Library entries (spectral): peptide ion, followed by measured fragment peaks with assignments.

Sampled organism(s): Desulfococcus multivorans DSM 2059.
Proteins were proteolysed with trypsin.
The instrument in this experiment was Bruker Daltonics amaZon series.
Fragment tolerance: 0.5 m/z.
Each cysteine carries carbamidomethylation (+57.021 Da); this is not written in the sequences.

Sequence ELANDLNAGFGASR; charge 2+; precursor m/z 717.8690
175.0 5 y1+
262.1 20 y2+
333.2 12 y3+
390.2 74 y4+
410.1 5 b4-H2O+
508.4 4
525.2 51 b5-H2O+
537.4 23 y5+
543.3 5 b5+
561.4 4
561.7 10 y11++
594.3 56 y6+
595.4 19 y6+ iso1
596.8 51 y12++
638.3 39 b6-H2O+
656.4 17 b6+
665.3 48 y7+
682.8 4
691.2 14
691.8 10
699.9 55
700.3 30
709.3 51 precursor-H2O++
752.3 19 b7-H2O+
762.3 9 y8-NH3+
779.4 100 y8+
823.4 55 b8-H2O+
841.5 19 b8+
880.4 17 b9-H2O+
892.5 24 y9+
1007.5 21 y10+
1027.5 25 b10-H2O+
1045.5 13 b10+
1121.6 12 y11+
1155.6 4 b12-H2O+
1156.6 5 b12-NH3+
1157.6 3 b12-NH3+ iso1
1173.7 3 b12+
1174.6 4 y12-H2O+
1192.6 5 y12+
Assignment confidence: firm, 99%

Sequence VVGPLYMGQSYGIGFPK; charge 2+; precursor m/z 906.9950
243.9 7 y2+
377.2 6
391.2 29 y3+
448.3 26 y4+ or b5-H2O+
618.4 14 y6+
629.3 23 b6+
760.4 29 b7+
780.0 20
781.5 6 y7+
782.5 5
799.0 11 y15-H2O++
801.8 7
807.9 65 y15++
808.3 39
810.8 9
839.3 15
864.5 100
868.5 20 y8+
872.0 6
889.0 7
890.5 21
900.0 6
940.0 8
945.5 10 b9+
960.4 6
965.2 6
1015.7 6 b10-NH3+
1032.4 6 b10+
1034.6 6
1053.7 51 y10+
1095.6 6
1184.7 37 y11+
1195.7 6 b11+
1365.8 31 b13+
1368.8 8
1422.7 6 b14+
1423.8 6 b14+ iso1
1456.8 6
1569.6 11 b15+
1570.7 10 b15+ iso1
Assignment confidence: firm, 99%

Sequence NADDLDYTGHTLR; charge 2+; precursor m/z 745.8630
175.1 1 y1+
342.0 2
389.1 2 y3+
390.1 1
416.1 1 b4+
459.1 2
524.0 1
526.3 2 y4+
529.2 2
583.4 5 y5+
584.3 2 y5+ iso1
595.8 9 y10++
596.4 4
596.7 6
627.2 2
644.3 3 b6+
645.3 2
653.3 7 y11++
669.8 1
684.5 3 y6+
687.8 1
706.8 2
709.4 1
728.4 3
729.1 5
731.4 2
737.4 100
748.2 2
750.2 2
790.4 2 b7-NH3+
810.4 1
847.5 10 y7+
848.5 4 y7+ iso1
849.6 1
859.0 2
962.8 1
963.4 3
1075.7 2
1102.4 2 b10+
1356.2 1
Assignment confidence: firm, 99%

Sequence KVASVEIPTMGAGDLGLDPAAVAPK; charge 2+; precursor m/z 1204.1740
315.2 5 y3+
410.2 3
614.3 4 b6+
652.4 2
653.5 100 y7+
709.5 2 b7-H2O+
727.5 27 b7+
768.5 4 y8+
881.6 2 y9+
938.6 6 y10+
939.5 2 y10+ iso1
1029.4 3
1051.7 38 y11+
1056.6 19 b10+
1083.1 3
1083.7 5
1141.1 5
1166.8 2
1184.8 6 b12+
1186.8 2
1194.1 7
1195.2 34 precursor-H2O++
1197.8 3
1198.7 2
1201.8 23
1274.6 3
1294.7 3 y14+
1351.9 5 y15+
1352.8 7
1353.7 3
1356.7 60 b14+
1373.1 3
1373.7 3
1470.8 2
1484.8 2
1680.9 45 y18+
1754.9 92 b18+
1795.0 3
2094.2 3
2095.2 4
Assignment confidence: firm, 99%